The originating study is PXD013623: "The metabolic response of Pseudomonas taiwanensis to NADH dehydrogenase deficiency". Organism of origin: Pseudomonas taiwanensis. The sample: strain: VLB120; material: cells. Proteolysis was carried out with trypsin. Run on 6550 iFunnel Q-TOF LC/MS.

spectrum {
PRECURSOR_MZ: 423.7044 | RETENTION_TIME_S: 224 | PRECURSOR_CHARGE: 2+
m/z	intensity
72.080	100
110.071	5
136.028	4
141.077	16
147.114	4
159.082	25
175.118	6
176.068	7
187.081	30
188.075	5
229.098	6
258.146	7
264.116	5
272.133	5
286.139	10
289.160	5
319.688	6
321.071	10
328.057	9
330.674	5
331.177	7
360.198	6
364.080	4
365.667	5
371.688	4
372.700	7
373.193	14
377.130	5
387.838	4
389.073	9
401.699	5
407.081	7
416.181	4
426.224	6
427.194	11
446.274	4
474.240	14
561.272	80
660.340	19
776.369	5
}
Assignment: ADVSNANR 99%
Elemental formula: C32H55N13O14
Share of listed intensity explained: 53%
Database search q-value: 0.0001
Protein match: Lipoprotein (HU747_12730, A0ABR6V7J1)
Protein positions: 137-144
Precursor neutral mass: 845.394 Da
Matched peaks: 72.080 is imm. V; 561.272 is y5; 660.340 is y6; 474.240 is y4; 286.139 is b3; 258.146 is a3; 175.118 is y1; 360.198 is y3; 330.674 is y6(2+); 289.160 is y2; 272.133 is y2-17